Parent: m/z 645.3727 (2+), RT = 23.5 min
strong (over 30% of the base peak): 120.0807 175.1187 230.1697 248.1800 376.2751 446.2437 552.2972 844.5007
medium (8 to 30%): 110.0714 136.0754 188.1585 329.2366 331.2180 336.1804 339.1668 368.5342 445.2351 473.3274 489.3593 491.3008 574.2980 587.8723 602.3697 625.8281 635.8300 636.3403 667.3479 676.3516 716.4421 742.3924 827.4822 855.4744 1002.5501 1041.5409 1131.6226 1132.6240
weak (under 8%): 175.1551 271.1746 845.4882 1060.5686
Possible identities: {"[+229.1629]-TDQPALFIR": "99%"}
Formula: C56[13C]4H97N14[15N]O16; Mass error: -2.6 ppm; Intensity explained: 44%; Bond coverage: 7 of 8; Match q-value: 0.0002
Matched peaks: y1 = 175.1187, y6 = 716.4421, y7 = 844.5007, b1 = 331.2180, b2 = 446.2437, b3 = 574.2980, b5 = 742.3924, b6 = 855.4744, b7 = 1002.5501, y2-17 = 271.1746, y5-17 = 602.3697, y7-17 = 827.4822, imm(F) = 120.0807, cleaved tag = 230.1697

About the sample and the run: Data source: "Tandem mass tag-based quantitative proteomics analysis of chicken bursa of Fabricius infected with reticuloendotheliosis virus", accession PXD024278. Taxon: Gallus gallus. Sample conditions: strain: specific-pathogen-free chicken; material: bursa of Fabricius; fraction: 5. Proteins were digested with trypsin. Which instrument and fragmentation? Q Exactive Plus and HCD.